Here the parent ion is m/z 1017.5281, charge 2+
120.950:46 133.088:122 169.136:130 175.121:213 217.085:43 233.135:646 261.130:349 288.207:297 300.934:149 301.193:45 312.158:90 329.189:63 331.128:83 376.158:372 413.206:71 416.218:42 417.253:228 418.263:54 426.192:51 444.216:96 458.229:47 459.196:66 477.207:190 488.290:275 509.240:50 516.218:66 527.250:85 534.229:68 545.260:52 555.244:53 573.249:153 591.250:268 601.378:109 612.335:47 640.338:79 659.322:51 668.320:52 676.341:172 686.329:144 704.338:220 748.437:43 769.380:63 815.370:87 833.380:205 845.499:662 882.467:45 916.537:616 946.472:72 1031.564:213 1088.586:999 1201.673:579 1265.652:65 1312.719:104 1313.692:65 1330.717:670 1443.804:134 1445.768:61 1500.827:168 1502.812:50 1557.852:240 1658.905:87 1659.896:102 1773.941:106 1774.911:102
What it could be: {"M[Oxidation]IDTGGIELGDAPFLAEIR": 0.99}
Formula: C89H144N22O30S | Explained intensity: 84% | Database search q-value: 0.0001 | Order not shown by the fragments: M1-I2, P13-F14
Interpreted peaks: 175.121 [y(1)]; 288.207 [y(2)]; 417.253 [y(3)]; 488.290 [y(4)]; 601.378 [y(5)]; 845.499 [y(7)]; 916.537 [y(8)]; 1031.564 [y(9)]; 1088.586 [y(10)]; 1201.673 [y(11)]; 1330.717 [y(12)]; 1443.804 [y(13)]; 1500.827 [y(14)]; 1557.852 [y(15)]; 1658.905 [y(16)]; 261.130 [b(2)]; 376.158 [b(3)]; 477.207 [b(4)]; 534.229 [b(5)]; 591.250 [b(6)]; 704.338 [b(7)]; 833.380 [b(8)]; 946.472 [b(9)]; 1313.692 [y(12)-NH3]; 312.158 [b(3)-CH4SO]; 413.206 [b(4)-CH4SO]; 459.196 [b(4)-H2O]; 516.218 [b(5)-H2O]; 527.250 [b(6)-CH4SO]; 640.338 [b(7)-CH4SO]; 686.329 [b(7)-H2O]; 769.380 [b(8)-CH4SO]; 815.370 [b(8)-H2O]; 882.467 [b(9)-CH4SO]; 233.135 [a(2)]; 676.341 [a(7)]; 217.085 [internal-DT]; 329.189 [internal-TGGI]; 331.128 [internal-DTGG]; 1659.896 [y(16) isotope]

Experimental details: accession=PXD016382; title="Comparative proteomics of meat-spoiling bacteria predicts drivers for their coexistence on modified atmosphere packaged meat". Sample details: material: bacterial cells; medium: meat simulation medium; time: exponential growth phase. The protease here was trypsin. Fragmentation was carried out by HCD, with Q Exactive HF-X as the instrument.